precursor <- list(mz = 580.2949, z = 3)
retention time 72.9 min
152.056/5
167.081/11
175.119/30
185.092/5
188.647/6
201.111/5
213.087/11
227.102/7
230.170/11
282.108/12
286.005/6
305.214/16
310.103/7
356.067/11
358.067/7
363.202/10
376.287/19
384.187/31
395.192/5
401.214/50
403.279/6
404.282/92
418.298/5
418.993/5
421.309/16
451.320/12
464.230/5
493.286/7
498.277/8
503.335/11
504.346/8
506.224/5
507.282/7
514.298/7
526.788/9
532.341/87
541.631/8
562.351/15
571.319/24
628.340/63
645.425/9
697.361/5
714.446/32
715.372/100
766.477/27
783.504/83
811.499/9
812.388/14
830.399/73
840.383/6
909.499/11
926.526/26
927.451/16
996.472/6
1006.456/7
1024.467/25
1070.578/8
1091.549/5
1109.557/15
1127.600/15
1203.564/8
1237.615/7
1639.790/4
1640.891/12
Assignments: 175.119 = y1 | 401.214 = y3 | 201.111 = y3 2+ | 514.298 = y4 | 571.319 = y5 | 628.340 = y6 | 715.372 = y7 | 830.399 = y8 | 927.451 = y9 | 464.230 = y9 2+ | 404.282 = b1 | 532.341 = b2 | 645.425 = b3 | 384.187 = y3-NH3 | 697.361 = y7-H2O | 812.388 = y8-H2O | 996.472 = y10-H3PO4 | 1109.557 = y11-H3PO4 | 1237.615 = y12-H3PO4 | 714.446 = b4-H3PO4 | 811.499 = b5-H3PO4 | 926.526 = b6-H3PO4 | 1070.578 = b8-H3PO4 | 1127.600 = b9-H3PO4 | 376.287 = a1 | 504.346 = a2 | 185.092 = PD-CO internal | 213.087 = PD internal | 227.102 = PE internal | 305.214 = whole tag
Peptide call: [TMTpro]-VQIS[Phospho]PDSGGLPER, almost certain
Explained intensity: 67%
Source protein: Far upstream element-binding protein 2 (Khsrp, Q3U0V1)
Residues: 179-191
Organism: Mus musculus
Measured neutral mass: 1737.863 Da

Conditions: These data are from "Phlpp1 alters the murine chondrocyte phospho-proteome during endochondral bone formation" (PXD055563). Sample from Mus musculus. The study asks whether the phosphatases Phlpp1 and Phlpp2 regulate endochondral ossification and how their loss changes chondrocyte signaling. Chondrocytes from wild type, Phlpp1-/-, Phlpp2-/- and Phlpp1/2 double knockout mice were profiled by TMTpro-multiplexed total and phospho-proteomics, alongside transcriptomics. Sample conditions: material: chondrocytes; extract: phosphopeptide enriched (Fe-NTA); fraction: 01. Protease for the digest: trypsin. Spectra from Orbitrap Fusion Lumos.